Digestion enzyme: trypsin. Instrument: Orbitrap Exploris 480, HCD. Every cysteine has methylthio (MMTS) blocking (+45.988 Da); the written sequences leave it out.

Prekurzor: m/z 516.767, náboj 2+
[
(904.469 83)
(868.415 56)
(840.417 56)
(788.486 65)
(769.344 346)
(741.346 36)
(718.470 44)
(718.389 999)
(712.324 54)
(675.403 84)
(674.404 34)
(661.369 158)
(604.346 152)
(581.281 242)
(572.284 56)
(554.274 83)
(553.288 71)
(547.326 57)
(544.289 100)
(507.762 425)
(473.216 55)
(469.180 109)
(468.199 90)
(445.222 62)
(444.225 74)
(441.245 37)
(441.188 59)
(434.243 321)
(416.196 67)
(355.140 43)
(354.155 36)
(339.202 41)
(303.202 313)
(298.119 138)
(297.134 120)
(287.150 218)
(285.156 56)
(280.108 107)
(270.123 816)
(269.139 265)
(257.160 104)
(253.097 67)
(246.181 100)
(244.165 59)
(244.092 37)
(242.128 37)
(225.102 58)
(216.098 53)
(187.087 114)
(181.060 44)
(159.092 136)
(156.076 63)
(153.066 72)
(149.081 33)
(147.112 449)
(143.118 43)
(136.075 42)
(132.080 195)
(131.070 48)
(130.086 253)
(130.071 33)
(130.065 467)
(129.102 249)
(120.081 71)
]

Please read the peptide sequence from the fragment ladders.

Precursor: m/z 516.767; charge: 2+; neutral mass: 1031.519 Da.

Series: y; read from: C-terminus; start: water plus a proton (19.018):
y1 147.112: +128.094 = K
y2 246.181: +99.069 = V
y3 303.202: +57.021 = G
y4 434.243: +131.041 = M
y5 547.326: +113.083 = L/I
y6 604.346: +57.020 = G
y7 661.369: +57.023 = G
y8 718.389: +57.020 = G
y9 904.469: +186.080 = W
How far from the last y ion to MH+? 128.06 = Q

Sequence matched: QWGGGIMGVK (theoretical mass 1031.522 Da). Caveat: nothing in these steps tells L from I.

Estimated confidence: confident, 99%
What each peak is:
- y1-18, 129.102
- y1-17, 130.086
- y1, 147.112
- immonium W, 159.092
- y2, 246.181
- int(GGGI), 285.156
- a2, 287.150
- b2-18, 297.134
- b2-17, 298.119
- y3, 303.202
- b3-18, 354.155
- b3-17, 355.140
- y4, 434.243
- y9-17^2, 444.225
- b5-18, 468.199
- b5-17, 469.180
- prec-18^2, 507.762
- y5, 547.326
- b6-18, 581.281
- y6, 604.346
- y7, 661.369
- b7-18, 712.324
- y8, 718.389
- b8-18, 769.344
- b9-18, 868.415
- y9, 904.469